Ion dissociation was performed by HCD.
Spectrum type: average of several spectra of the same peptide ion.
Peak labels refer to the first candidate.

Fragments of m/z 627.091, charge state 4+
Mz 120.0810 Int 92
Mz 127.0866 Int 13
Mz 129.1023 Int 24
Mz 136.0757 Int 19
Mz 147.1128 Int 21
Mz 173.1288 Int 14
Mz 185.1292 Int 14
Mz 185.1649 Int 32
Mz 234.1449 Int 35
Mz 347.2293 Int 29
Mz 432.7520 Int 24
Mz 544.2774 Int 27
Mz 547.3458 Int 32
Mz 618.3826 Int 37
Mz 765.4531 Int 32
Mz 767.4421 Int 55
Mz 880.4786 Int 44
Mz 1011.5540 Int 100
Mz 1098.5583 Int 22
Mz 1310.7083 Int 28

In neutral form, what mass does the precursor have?
2504.335 Da = 4 × (m/z − 1.00728).

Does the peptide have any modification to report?
No, nothing to report.

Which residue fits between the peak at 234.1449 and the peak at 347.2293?
The interval measures 113.0844 and matches leucine or isoleucine (L/I), residue mass 113.0841.

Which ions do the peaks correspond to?
b9 1011.5540
immonium F 120.0810
b7 767.4421
y8 880.4786
y6 618.3826
y2 234.1449
y5 547.3458
y7 765.4531
a2 185.1649
y3 347.2293
b12 1310.7083
int(PFLAD) 544.2774
b8++ 432.7520
y1-H2O 129.1023
y1 147.1128
int(LA) 185.1292

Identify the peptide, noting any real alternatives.
VLTRPEAPFLADLAMDFASILSK, near certain

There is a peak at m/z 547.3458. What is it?
Peak at m/z 547.3458, assigned y5: the last 5 residues (SILSK), charge 1+.